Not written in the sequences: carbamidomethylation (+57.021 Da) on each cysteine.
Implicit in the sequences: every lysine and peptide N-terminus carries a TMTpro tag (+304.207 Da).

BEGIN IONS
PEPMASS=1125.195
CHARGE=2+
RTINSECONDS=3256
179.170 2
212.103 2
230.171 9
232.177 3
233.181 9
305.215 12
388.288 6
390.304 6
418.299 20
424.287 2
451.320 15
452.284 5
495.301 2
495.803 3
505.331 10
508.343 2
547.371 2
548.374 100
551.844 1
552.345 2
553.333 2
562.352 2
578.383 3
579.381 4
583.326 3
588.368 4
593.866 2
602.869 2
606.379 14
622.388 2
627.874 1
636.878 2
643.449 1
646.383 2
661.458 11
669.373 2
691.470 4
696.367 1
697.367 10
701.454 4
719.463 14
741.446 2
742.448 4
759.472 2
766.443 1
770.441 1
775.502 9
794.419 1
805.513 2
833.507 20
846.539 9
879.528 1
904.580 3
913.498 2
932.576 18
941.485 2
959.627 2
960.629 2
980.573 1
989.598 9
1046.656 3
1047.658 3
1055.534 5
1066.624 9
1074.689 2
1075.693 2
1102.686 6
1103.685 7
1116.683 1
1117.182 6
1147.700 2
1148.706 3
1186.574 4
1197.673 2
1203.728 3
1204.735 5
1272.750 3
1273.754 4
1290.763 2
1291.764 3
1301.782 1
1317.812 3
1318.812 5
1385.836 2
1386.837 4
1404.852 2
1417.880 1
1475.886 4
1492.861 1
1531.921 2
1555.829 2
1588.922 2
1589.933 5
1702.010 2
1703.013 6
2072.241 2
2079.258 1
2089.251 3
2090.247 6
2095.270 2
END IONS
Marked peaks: {"y1": 451.320, "y2": 548.374, "y3": 661.458, "y4": 775.502, "y5": 846.539, "y6": 959.627, "y7": 1046.656, "y8": 1147.700, "y10": 1317.812, "b1": 418.299, "b2": 505.331, "b3": 606.379, "b4": 719.463, "b5": 833.507, "b6": 932.576, "b7": 989.598, "b8": 1102.686, "b9": 1203.728, "b10": 1290.763, "b13": 1588.922, "b14": 1702.010, "y3-H2O": 643.449, "y9-NH3++": 622.388, "b3-H2O": 588.368, "b4-H2O": 701.454, "b10-H2O": 1272.750, "b11-H2O": 1385.836, "a1": 390.304, "a3": 578.383, "a4": 691.470, "a5": 805.513, "a6": 904.580, "a8": 1074.689, "p-NH3++": 1116.683, "cleaved tag": 305.215, "y6 isotope": 960.629, "y7 isotope": 1047.658, "a8 isotope": 1075.693, "b8 isotope": 1103.685, "b10-H2O isotope": 1273.754, "b10 isotope": 1291.764, "y10 isotope": 1318.812}
ID: LSTINVGLTSIANLPK
Match probability: 99%
Elemental formula: C89[13C]14H179N21[15N]4O29 | Calculated monoisotopic mass: 2248.3652 Da | Explained intensity: 66% | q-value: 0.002 | From protein: Acidic leucine-rich nuclear phosphoprotein 32 family member A (ANP32A, P39687) | Taxon: Homo sapiens | Observed mass: 2248.375 Da

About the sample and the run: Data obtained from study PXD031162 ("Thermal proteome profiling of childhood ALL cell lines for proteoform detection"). Sample origin: Homo sapiens. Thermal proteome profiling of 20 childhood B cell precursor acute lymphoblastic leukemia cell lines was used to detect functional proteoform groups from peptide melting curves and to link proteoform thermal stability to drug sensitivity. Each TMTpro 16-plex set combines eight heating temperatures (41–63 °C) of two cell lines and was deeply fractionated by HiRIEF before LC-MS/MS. The sample: material: cells; health: childhood B cell precursor acute lymphoblastic leukemia; extract: soluble protein after heat treatment; fraction: 56. Peptides were generated by digestion with trypsin. Instrument = Q Exactive HF; fragmentation = HCD.